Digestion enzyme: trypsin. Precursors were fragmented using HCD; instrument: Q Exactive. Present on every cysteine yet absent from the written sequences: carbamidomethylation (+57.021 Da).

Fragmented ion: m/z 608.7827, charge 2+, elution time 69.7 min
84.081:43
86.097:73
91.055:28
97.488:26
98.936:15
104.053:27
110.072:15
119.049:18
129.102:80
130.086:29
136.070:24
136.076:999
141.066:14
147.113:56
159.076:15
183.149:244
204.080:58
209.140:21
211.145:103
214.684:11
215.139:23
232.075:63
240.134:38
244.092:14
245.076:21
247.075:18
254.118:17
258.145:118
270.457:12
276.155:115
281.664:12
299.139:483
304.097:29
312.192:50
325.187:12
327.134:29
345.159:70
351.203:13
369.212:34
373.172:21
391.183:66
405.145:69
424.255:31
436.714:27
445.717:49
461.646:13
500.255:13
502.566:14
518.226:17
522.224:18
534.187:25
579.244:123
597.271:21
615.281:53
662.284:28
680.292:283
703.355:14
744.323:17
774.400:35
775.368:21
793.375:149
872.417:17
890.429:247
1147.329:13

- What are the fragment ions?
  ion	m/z
y1 +K	147.113
y2 +E	276.155
y3 +D	391.183
y4 +M	522.224
y5 +G	579.244
y6 +T	680.292
y7 +L	793.375
y8 +P	890.429
y8++	445.717
b2 +YY	327.134
y1-H2O	129.102
y1-NH3	130.086
y2-H2O	258.145
y3-H2O	373.172
y6-H2O	662.284
y7-H2O	775.368
y8-H2O	872.417
y8-H2O++	436.714
a2	299.139
int TG-H2O	141.066
int TG	159.076
int PL-CO	183.149
int PL	211.145
int LT	215.139
int DE	245.076
int MD	247.075
int GMD	304.097
int PLT	312.192
int PLTG	369.212
int TGMD	405.145
int PLTGM	500.255
int PLTGMD	615.281
imm K-NH3	84.081
imm L/I	86.097
imm M	104.053
imm Y	136.076

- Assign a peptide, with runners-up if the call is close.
  - YYPLTGMDEK - confident, 99%

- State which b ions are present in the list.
  b2.

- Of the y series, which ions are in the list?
  y1, y2, y3, y4, y5, y6, y7 and y8.

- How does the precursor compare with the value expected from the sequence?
  With a calculated m/z of 608.7814, the error comes to +2.2 ppm.

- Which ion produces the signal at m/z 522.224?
  Identity of m/z 522.224: y4 - the last 4 residues (MDEK), charge 1+.